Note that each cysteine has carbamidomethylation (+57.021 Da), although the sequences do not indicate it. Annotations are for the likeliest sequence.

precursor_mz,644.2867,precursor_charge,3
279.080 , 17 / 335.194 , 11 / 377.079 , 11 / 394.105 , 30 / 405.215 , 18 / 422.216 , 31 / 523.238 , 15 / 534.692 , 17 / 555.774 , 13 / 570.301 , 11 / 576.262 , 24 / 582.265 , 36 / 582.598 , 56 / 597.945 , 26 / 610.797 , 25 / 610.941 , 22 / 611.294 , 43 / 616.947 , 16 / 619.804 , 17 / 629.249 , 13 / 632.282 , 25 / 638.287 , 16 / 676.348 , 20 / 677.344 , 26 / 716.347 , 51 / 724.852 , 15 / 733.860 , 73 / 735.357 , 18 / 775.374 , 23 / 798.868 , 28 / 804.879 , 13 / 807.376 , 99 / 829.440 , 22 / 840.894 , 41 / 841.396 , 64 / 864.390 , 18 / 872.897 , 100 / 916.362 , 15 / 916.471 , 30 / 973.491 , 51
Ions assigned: 872.897 is y15^2+, 807.376 is y14^2+, 733.860 is y13^2+, 841.396 is y15-CH4SO^2+ isotope, 582.598 is y15^3+ isotope, 973.491 is y9, 716.347 is y6, 611.294 is y11-NH3^2+, 840.894 is y15-CH4SO^2+, 582.265 is y15^3+, 422.216 is y4, 916.471 is y8, 394.105 is internal-MM[Oxidation]D, 798.868 is y14-NH3^2+, 610.797 is y11-H2O^2+, 775.374 is y14-CH4SO^2+, 829.440 is y7, 676.348 is y12^2+, 864.390 is y15-NH3^2+, 619.804 is y11^2+, 279.080 is internal-MM[Oxidation], 638.287 is prec-H2O^3+, 724.852 is y13-H2O^2+, 555.774 is y10^2+, 629.249 is b6-CH4SO, 335.194 is y3
Peptide candidates: {"GEMM[Oxidation]DLQHGSLFFSTSK": "95%"}
Calculated mass: 1929.8601 Da
Error: -11.3 ppm
Share of listed intensity explained: 78%
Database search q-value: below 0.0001
Observed mass: 1929.838 Da
Stretches of unproven order: G1-E2, T15-K17

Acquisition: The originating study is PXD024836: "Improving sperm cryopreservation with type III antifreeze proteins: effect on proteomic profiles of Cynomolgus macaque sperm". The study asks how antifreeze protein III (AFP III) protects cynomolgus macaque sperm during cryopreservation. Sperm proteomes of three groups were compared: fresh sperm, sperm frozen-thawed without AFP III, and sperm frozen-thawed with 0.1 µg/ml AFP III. Recorded for this sample: organism: Macaca fascicularis; material: sperm. The enzyme used for digestion was trypsin. Instrument = timsTOF Pro.